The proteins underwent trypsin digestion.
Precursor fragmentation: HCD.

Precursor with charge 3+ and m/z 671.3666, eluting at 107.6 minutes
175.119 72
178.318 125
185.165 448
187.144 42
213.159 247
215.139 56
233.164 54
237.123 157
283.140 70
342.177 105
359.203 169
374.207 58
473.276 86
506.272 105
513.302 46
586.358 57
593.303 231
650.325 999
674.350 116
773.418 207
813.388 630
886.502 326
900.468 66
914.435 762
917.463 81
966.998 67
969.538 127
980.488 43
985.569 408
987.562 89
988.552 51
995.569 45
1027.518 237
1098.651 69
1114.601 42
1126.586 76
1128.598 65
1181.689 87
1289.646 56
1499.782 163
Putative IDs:
- VLN[Deamidated]GKPLYVITYGSFPSR (prob. 95%)
PTMs: deamidation on N3
Theoretical neutral mass: 2011.0779 Da
Intensity explained: 81%
Bond coverage: 12 of 17
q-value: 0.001
Observed mass: 2011.078 Da
Order taken from the database: V1-L2, N3-K5, P6-L7, P16-S17
Peak labels: 175.119 [y1] | 359.203 [y3] | 506.272 [y4] | 593.303 [y5] | 650.325 [y6] | 813.388 [y7] | 914.435 [y8] | 1027.518 [y9] | 1126.586 [y10] | 1289.646 [y11] | 1499.782 [y13] | 900.468 [y16++] | 213.159 [b2] | 513.302 [b5] | 886.502 [b8] | 985.569 [b9] | 1098.651 [b10] | 342.177 [y3-NH3] | 1181.689 [b11-H2O] | 185.165 [a2] | 187.144 [internal IT-CO] | 215.139 [internal IT] | 374.207 [internal PLY] | 473.276 [internal PLYV] | 586.358 [internal PLYVI]